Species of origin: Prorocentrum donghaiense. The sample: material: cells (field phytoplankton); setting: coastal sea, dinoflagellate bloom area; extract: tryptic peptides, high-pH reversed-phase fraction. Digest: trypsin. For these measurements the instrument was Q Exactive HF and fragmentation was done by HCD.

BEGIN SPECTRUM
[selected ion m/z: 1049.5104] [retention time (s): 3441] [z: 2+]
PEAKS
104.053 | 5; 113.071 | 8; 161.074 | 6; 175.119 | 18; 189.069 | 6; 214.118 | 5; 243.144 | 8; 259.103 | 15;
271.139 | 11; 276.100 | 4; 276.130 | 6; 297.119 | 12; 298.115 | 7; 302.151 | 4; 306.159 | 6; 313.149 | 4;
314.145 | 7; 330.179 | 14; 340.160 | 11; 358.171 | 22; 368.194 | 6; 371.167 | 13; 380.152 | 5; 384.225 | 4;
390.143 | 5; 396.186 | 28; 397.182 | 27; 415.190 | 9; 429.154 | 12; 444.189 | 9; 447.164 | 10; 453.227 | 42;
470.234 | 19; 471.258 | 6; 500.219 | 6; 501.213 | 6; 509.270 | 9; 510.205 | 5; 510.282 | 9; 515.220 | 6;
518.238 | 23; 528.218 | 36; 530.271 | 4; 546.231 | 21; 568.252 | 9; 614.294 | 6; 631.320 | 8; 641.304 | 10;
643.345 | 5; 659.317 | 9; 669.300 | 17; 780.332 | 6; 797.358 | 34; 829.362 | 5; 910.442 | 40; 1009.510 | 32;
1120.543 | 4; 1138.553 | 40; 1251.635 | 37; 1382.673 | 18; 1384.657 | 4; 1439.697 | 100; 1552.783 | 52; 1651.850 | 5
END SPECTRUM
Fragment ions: y1 175.119 | y2 306.159 | y3 453.227 | y4 568.252 | y5 669.300 | y6 797.358 | y7 910.442 | y8 1009.510 | y9 1138.553 | y10 1251.635 | y11 1382.673 | y12 1439.697 | y13 1552.783 | y14 1651.850 | b2 189.069 | b3 276.100 | b5 390.143 | b6 447.164 | b7 546.231 | b8 659.317 | y6-NH3 780.332 | y9-H2O 1120.543 | b6-H2O 429.154 | b7-H2O 528.218 | b8-H2O 641.304 | b10-H2O 829.362 | a2 161.074 | a7 518.238 | a8 631.320 | internal GGV 214.118 | internal SGGG 259.103 | internal GGGV 271.139 | internal IGM 302.151 | immonium M 104.053
Best match: GMSGGGVIGMLEVIQTDFMR (confidence 0.99)
Modified residues: none; Precursor error: +0.3 ppm; Share of listed intensity explained: 70%; Bond coverage: 17 of 19